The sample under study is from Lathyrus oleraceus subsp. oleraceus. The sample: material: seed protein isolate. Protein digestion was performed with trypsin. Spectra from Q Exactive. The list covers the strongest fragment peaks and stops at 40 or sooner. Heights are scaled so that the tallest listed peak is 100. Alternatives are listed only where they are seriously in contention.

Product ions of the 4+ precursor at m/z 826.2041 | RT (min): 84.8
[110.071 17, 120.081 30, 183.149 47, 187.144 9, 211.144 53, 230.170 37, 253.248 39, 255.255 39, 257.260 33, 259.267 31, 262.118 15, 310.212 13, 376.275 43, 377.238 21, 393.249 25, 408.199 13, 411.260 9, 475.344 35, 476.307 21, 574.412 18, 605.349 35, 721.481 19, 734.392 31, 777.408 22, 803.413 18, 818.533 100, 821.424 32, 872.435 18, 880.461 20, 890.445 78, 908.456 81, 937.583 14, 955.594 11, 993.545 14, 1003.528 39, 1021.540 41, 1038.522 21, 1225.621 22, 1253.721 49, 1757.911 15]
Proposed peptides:
#1 (tmt)-FVEESSIPLVTIFNNEPSNHPFVVK(tmt) - 99%
Modified residues: a TMT 6/10/11-plex tag on the N-terminus and a TMT 6/10/11-plex tag on K25
Precursor error: +2.2 ppm
Backbone bonds with an ion: 15 of 24
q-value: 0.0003
Protein: Protein disulfide-isomerase (KIW84_052612, A0A9D4WP68)
Protein's organism: Pisum sativum
Annotation:
| m/z | ion |
|---|---|
| 110.071 | imm H |
| 120.081 | imm F |
| 183.149 | int(IP-CO) |
| 211.144 | int(IP) |
| 230.170 | intact tag |
| 262.118 | int(FN) |
| 310.212 | int(PLV) |
| 376.275 | y1 |
| 377.238 | b1 |
| 411.260 | int(SIPL) |
| 475.344 | y2 |
| 476.307 | b2 |
| 574.412 | y3 |
| 605.349 | b3 |
| 721.481 | y4 |
| 734.392 | b4 |
| 803.413 | b5-H2O |
| 818.533 | y5 |
| 821.424 | b5 |
| 880.461 | a6 |
| 890.445 | b6-H2O |
| 908.456 | b6 |
| 955.594 | y6 |
| 993.545 | a7 |
| 1003.528 | b7-H2O |
| 1021.540 | b7 |
| 1253.721 | y9 |
| 1757.911 | y13 |